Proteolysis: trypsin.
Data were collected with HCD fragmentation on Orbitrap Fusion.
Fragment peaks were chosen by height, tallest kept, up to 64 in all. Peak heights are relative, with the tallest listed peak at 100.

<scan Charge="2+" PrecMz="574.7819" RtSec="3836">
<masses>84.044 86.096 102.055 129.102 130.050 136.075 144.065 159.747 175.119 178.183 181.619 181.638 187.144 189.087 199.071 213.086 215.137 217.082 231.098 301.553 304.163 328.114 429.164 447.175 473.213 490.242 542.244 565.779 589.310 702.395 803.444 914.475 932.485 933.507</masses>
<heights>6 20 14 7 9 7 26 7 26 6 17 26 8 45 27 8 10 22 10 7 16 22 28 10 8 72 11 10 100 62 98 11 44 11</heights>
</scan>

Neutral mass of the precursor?
1147.549 Da. Working: subtract the proton mass 1.00728 from the m/z, then multiply by 2.

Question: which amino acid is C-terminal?
Arginine, i.e. R.

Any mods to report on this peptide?
Modifications to report: none.

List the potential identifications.
DTETLVWER
Assignment confidence: confident, 99%

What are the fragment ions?
Imm-E-H2O 84.044
Imm-L/I 86.096
Imm-E 102.055
y1 175.119
int. TL-CO 187.144
a2 189.087
b2-H2O 199.071
int. TE-H2O 213.086
int. TL 215.137
b2 217.082
int. TE 231.098
y2 304.163
b3-H2O 328.114
b4-H2O 429.164
b4 447.175
y3-NH3 473.213
y3 490.242
b5-H2O 542.244
p-H2O++ 565.779
y4 589.310
y5 702.395
y6 803.444
y7-H2O 914.475
y7 932.485

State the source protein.
Thiohydroximate-O-sulfate sulfur/sulfate-lyase (nitrile-forming) NSP5 (NSP5, Q93XW5), residues 262 to 270 (shared; other genes: 3).

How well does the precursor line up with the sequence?
A theoretical m/z of 574.7828 puts the error at -1.5 ppm.

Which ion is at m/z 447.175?
m/z 447.175 is labelled b4, which refers to the first 4 residues (DTET), charge 1+.